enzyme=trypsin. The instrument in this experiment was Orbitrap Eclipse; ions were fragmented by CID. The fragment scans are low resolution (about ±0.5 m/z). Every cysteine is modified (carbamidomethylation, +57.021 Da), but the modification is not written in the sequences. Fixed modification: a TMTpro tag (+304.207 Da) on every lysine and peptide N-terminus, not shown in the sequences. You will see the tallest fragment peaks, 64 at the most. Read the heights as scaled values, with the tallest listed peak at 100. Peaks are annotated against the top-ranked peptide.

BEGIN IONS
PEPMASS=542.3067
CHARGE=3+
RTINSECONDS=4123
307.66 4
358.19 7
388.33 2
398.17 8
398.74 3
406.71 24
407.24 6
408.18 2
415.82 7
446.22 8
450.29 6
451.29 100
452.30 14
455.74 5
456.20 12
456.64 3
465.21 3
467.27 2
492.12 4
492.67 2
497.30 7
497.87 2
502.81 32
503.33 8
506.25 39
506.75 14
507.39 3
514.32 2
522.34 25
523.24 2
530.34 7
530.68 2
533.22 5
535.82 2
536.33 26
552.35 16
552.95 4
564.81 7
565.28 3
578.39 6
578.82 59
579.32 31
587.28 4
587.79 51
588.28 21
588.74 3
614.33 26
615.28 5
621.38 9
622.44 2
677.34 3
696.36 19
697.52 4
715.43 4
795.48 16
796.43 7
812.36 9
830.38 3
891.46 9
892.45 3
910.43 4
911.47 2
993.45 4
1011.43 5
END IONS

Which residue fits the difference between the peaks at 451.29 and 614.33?
The spacing comes out at 163.04. That corresponds to tyrosine (Y), residue mass 163.06.

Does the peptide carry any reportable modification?
No.

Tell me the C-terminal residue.
Lysine, written K.

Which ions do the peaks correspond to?
398.17: b4^2
406.71: y4-H2O^2
415.82: y4^2
451.29: y1
452.30: y1 M+1
455.74: b5^2
465.21: y5^2
506.25: b6^2
533.22: b2
536.33: precursor-H2O^3
578.82: b7-H2O^2
587.79: b7^2
614.33: y2
615.28: y2 M+1
696.36: b3
697.52: b3 M+1
715.43: y3
795.48: b4
796.43: b4 M+1
812.36: y4-H2O
830.38: y4
910.43: b5
911.47: b5 M+1
1011.43: b6

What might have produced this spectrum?
DLYVDTYK
ID confidence: secure